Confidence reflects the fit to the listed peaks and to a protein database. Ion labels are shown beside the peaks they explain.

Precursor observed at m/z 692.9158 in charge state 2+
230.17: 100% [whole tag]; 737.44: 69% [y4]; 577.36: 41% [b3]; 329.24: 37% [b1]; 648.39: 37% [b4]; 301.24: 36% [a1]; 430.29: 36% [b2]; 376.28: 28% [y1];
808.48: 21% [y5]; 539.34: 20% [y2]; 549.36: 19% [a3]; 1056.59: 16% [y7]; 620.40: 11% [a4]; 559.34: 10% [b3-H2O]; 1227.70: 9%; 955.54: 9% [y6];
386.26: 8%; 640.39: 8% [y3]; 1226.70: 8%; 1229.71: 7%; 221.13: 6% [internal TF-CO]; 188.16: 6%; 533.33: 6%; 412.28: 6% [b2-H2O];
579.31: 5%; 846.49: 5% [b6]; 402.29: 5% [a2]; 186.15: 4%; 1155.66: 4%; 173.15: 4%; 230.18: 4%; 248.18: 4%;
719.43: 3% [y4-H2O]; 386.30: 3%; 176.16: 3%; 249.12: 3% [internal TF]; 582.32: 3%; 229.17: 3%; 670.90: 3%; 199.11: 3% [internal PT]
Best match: [TMT6plex]-VTFAPTYK[TMT6plex] - 99%
PTMs: a TMT 6/10/11-plex tag on the N-terminus and a TMT 6/10/11-plex tag on K8; Chemical formula: C61[13C]8H107N11[15N]2O16; Calculated mass: 1383.8168 Da; Share of listed intensity explained: 86%; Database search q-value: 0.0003; Organism: Rattus norvegicus; Precursor neutral mass: 1383.817 Da

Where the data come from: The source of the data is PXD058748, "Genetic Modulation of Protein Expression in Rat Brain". Sample origin: Rattus norvegicus. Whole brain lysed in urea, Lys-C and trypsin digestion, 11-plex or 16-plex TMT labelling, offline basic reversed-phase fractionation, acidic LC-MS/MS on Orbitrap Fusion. Sample conditions: material: whole brain. The protease used was trypsin. Fragment spectra were generated by HCD and measured on Orbitrap Fusion.